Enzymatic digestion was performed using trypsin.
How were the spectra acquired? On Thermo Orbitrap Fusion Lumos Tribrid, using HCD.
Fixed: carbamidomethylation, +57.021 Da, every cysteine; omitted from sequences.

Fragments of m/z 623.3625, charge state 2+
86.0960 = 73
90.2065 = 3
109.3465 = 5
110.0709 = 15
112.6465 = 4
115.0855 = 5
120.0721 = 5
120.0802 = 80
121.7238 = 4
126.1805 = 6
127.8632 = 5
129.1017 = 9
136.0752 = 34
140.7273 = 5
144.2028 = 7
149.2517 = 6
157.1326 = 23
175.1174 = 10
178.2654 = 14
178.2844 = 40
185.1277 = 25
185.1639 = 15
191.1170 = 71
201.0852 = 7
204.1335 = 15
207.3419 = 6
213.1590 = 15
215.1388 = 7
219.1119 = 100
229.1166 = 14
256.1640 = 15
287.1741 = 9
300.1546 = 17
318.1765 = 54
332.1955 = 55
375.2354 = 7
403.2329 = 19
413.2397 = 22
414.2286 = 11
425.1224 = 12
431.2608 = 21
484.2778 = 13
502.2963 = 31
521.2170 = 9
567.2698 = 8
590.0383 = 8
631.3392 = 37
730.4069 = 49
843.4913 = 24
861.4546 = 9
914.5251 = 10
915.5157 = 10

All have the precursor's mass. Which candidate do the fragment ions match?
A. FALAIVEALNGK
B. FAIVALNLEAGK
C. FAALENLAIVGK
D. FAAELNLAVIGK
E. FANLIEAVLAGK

(A)
Counting the matched b and y ions gives 11 for A, 7 for B, 4 for C, 2 for D and 2 for E.

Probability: 99%
Peak annotations: [(219.1119, "b2"), (120.0802, "immonium F"), (86.0960, "immonium L/I"), (191.1170, "a2"), (332.1955, "b3"), (318.1765, "y3"), (730.4069, "y7"), (631.3392, "y6"), (502.2963, "y5"), (185.1277, "int. AL"), (843.4913, "y8"), (157.1326, "int. AL-CO"), (413.2397, "y8-H2O++"), (431.2608, "y4"), (403.2329, "b4"), (300.1546, "int. VEA"), (256.1640, "int. ALA"), (213.1590, "int. IV"), (185.1639, "int. IV-CO"), (204.1335, "y2"), (229.1166, "int. VE"), (414.2286, "y4-NH3"), (914.5251, "y9"), (129.1017, "y1-H2O"), (375.2354, "a4"), (201.0852, "int. EA")]